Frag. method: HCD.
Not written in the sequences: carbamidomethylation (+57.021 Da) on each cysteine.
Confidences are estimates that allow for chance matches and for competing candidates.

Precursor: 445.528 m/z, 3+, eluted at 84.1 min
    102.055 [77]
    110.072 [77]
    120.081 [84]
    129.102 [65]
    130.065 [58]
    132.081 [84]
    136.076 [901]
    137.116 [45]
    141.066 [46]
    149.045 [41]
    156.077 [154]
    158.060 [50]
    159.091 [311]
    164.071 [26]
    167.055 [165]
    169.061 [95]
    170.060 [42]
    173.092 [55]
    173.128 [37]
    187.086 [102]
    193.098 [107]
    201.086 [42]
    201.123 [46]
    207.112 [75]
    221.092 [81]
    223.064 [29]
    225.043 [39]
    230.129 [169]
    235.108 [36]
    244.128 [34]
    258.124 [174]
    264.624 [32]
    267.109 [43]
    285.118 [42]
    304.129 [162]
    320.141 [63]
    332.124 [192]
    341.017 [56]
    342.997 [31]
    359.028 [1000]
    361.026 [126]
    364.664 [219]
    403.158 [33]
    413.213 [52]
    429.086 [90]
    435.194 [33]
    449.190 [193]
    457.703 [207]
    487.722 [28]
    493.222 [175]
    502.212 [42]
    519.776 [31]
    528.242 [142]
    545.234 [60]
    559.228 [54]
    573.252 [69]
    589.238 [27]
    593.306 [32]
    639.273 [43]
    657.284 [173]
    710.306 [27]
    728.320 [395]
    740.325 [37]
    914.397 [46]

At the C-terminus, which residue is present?
The residue is histidine (H).

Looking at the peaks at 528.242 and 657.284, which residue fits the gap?
The interval measures 129.042 and matches glutamate (E), residue mass 129.043.

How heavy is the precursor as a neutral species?
1333.562 Da. Working: subtract the proton mass 1.00728 from the m/z, then multiply by 3.

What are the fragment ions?
- a1, 102.055
- Imm-H, 110.072
- Imm-Y, 136.076
- y1, 156.077
- Imm-W, 159.091
- b2-H2O, 169.061
- AE-CO internal, 173.092
- GY-CO internal, 193.098
- AE internal, 201.086
- y3++, 207.112
- GY internal, 221.092
- AW-CO internal, 230.129
- YA internal, 235.108
- DK internal, 244.128
- AW internal, 258.124
- y4++, 264.624
- y2-H2O, 267.109
- y2, 285.118
- y5-H2O++, 320.141
- b3-H2O, 332.124
- y6++, 364.664
- b4-H2O, 403.158
- y3, 413.213
- y7-NH3++, 449.190
- y7++, 457.703
- y8++, 493.222
- EDKE internal, 502.212
- y4, 528.242
- b5-H2O, 589.238
- y5-H2O, 639.273
- y5, 657.284
- y6-H2O, 710.306
- y6, 728.320
- y7, 914.397

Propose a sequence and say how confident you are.
1. EGYAWAEDKEH: high, 99%

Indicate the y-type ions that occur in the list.
y1, y2, y3, y4, y5, y6, y7 and y8.